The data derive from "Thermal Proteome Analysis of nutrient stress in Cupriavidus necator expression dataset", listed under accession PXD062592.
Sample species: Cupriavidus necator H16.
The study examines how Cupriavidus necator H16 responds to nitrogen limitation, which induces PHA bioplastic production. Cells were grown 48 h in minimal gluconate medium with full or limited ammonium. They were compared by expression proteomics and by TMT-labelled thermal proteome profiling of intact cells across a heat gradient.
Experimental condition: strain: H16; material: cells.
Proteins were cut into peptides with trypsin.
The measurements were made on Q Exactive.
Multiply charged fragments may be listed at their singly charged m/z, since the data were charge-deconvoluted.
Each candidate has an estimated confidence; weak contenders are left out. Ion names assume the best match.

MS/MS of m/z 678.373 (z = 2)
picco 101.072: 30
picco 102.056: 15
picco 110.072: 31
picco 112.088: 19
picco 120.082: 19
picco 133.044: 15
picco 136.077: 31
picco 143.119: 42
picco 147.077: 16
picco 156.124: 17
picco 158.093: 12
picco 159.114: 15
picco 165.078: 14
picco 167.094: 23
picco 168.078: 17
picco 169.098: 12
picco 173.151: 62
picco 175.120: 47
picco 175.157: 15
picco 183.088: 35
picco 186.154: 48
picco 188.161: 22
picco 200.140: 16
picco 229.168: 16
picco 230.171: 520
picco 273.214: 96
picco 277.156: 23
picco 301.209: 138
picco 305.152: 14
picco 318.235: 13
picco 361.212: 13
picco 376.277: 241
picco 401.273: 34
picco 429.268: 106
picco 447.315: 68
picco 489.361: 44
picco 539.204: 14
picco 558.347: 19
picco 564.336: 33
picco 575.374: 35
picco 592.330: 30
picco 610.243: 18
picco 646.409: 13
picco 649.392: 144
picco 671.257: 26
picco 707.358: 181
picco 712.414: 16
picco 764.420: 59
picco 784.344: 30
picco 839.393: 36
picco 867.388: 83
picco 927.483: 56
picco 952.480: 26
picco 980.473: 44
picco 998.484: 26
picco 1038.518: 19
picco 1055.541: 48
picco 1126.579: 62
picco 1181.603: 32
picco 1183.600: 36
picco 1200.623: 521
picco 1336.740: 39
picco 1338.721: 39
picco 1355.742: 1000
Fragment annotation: Q immonium = 101.072; C(cam) immonium = 133.044; Y immonium = 136.077; cleaved tag = 230.171; a1 = 273.214; b1 = 301.209; y1 = 376.277; a2 = 401.273; b2 = 429.268; y2 = 489.361; a3 = 564.336; b3 = 592.330; y3 = 649.392; b4 = 707.358; y4 = 764.420; a5 = 839.393; b5 = 867.388; y5 = 927.483; a6 = 952.480; b6 = 980.473; y6-NH3 = 1038.518; y6 = 1055.541; parent = 1355.742
Potential peptides:
1. (tmt)-AQYDC(cam)IK(tmt) | 99%
Modified residues: a TMT 6/10/11-plex tag on the N-terminus, carbamidomethylation on C5 and a TMT 6/10/11-plex tag on K7; Elemental formula: C54[13C]8H100N12[15N]2O17S; Theoretical neutral mass: 1354.7321 Da; Intensity explained: 66%; Protein: Alpha/beta hydrolase (H16_A2213, Q0K9L1); Location: 192-198; Measured neutral mass: 1354.731 Da; Order taken from the database: none